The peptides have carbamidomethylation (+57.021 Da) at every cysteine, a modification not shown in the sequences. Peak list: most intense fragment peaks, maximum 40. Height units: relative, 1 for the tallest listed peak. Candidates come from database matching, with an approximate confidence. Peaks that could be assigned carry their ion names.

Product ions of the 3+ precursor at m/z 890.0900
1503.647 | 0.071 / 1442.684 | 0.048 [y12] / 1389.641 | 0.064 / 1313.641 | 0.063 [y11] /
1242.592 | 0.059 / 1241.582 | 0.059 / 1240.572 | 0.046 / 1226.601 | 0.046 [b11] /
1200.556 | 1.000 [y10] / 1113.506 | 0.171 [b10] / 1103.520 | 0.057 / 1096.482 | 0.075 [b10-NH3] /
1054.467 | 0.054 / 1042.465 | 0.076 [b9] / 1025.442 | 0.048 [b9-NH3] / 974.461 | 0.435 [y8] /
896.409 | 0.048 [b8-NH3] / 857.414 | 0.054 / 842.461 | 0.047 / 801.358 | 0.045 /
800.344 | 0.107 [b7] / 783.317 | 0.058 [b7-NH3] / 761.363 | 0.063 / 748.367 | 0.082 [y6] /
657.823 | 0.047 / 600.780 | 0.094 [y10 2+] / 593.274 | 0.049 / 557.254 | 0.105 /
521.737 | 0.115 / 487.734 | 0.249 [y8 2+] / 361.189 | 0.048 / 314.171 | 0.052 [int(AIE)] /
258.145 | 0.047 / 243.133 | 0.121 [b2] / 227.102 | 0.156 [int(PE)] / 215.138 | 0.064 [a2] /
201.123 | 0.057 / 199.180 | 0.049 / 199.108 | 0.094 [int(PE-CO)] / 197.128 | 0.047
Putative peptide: IENEENAIEAIELPEPEAMELER - probable, 90%
Elemental formula: C113H182N28O44S; Theoretical neutral mass: 2667.2585 Da; Backbone bonds with an ion: 9 of 22; Protein match: Small subunit processome component 20 homolog (UTP20, O75691); Position in protein: 1698-1720; Organism: Homo sapiens

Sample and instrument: Derived from Homo sapiens. Sample details: material: cultured cells; medium: RPMI 1640 with 10% fetal calf serum. Protease for the digest: trypsin. Method used for fragmentation: HCD.